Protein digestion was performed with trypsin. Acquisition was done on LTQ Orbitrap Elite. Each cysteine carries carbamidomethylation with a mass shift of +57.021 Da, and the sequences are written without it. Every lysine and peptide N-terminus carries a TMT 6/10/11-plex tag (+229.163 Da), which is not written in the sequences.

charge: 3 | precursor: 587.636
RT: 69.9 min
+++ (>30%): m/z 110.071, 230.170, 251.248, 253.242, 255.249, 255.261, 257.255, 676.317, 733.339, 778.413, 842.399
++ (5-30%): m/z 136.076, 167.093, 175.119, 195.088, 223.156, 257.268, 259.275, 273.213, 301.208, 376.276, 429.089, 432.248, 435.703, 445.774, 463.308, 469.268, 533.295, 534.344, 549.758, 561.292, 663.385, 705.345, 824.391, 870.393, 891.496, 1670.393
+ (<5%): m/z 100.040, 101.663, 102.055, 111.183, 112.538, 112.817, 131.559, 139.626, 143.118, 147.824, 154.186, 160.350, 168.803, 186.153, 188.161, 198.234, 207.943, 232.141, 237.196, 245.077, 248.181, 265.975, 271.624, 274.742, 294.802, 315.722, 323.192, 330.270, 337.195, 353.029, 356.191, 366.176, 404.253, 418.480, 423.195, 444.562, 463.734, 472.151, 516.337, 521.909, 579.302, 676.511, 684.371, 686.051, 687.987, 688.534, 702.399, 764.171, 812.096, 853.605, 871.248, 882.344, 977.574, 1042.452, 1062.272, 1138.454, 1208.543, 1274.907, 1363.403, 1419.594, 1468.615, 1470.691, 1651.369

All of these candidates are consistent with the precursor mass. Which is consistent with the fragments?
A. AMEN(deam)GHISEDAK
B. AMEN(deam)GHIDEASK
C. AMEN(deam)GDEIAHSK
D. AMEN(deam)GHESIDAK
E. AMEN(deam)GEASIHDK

B - AMEN(deam)GHIDEASK. In terms of matched b and y ions, the counts are 10 for A, 14 for B, 7 for C, 9 for D and 6 for E.

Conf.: near certain, 99%
Interpreted peaks: immonium E = 102.06; immonium H = 110.07; internal GH-CO = 167.09; internal GH = 195.09; tag ion = 230.17; internal EN(deam) = 245.08; a1 = 273.21; b1 = 301.21; y4-H2O^2 = 323.19; internal HID = 366.18; y1 = 376.28; a2 = 404.25; b2 = 432.25; b6^2 = 435.70; y2 = 463.31; y3-H2O = 516.34; a3 = 533.30; y3 = 534.34; b8^2 = 549.76; b3 = 561.29; y4 = 663.39; b4 = 676.32; a5 = 705.35; b5 = 733.34; y5 = 778.41; a6 = 842.40; b6 = 870.39; y6 = 891.50